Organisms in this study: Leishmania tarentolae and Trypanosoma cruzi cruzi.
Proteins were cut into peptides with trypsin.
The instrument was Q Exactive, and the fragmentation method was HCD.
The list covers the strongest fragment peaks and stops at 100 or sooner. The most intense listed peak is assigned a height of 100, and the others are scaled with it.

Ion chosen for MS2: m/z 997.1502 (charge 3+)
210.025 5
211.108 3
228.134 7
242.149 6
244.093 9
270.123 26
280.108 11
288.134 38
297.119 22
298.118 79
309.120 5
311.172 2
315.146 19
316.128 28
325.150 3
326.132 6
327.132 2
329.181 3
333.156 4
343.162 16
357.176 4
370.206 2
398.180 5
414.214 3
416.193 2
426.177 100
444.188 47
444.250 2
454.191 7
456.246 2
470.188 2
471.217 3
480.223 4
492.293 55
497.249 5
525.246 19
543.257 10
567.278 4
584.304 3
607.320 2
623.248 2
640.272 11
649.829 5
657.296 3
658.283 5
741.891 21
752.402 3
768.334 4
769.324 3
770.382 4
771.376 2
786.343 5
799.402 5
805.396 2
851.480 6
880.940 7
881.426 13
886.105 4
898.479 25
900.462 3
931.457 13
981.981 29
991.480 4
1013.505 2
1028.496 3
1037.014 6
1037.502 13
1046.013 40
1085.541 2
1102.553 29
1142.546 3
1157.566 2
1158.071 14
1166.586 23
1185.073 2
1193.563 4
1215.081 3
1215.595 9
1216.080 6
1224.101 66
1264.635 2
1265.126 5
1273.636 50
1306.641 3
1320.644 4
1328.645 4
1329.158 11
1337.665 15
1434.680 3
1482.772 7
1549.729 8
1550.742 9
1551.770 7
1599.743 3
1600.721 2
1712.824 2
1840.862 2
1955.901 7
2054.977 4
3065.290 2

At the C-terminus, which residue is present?
Arginine (R)

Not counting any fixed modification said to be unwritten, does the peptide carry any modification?
None to report.

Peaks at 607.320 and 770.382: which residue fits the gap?
That is a gap of 163.062, so it matches tyrosine (Y) (residue mass 163.063).

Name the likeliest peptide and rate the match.
1. EWQVDQLQTTYDAIREDKYDAFVR (99%)

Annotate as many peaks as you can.
mz,ion
228.134,internal QV
242.149,internal QL
244.093,internal DQ
288.134,a2
298.118,b2-H2O
315.146,internal WQ
316.128,b2
343.162,internal QVD
357.176,internal DQL
370.206,internal QLQ
414.214,internal WQV
416.193,a3
426.177,b3-H2O
444.188,b3
456.246,internal VDQL
471.217,internal QVDQ
492.293,y4
525.246,b4-H2O
543.257,b4
607.320,y5
640.272,b5-H2O
649.829,y10^2
658.283,b5
741.891,y12^2
768.334,b6-H2O
770.382,y6
786.343,b6
799.402,y13^2
880.940,y14^2
898.479,y7
931.457,y15^2
981.981,y16^2
991.480,parent-NH3^3
1013.505,y8
1037.014,y17-H2O^2
1037.502,y17-NH3^2
1046.013,y17^2
1102.553,y18^2
1142.546,y9
1158.071,y19-NH3^2
1166.586,y19^2
1215.081,y20-H2O^2
1215.595,y20-NH3^2
1224.101,y20^2
1264.635,y21-H2O^2
1265.126,y21-NH3^2
1273.636,y21^2
1328.645,y22-H2O^2
1329.158,y22-NH3^2
1337.665,y22^2
1482.772,y12

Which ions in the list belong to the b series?
b2, b3, b4, b5 and b6.

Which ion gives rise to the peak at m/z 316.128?
The m/z 316.128 peak is b2, meaning the first 2 residues (EW), charge 1+.

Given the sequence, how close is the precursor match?
+1.1 ppm, based on a calculated m/z of 997.1491.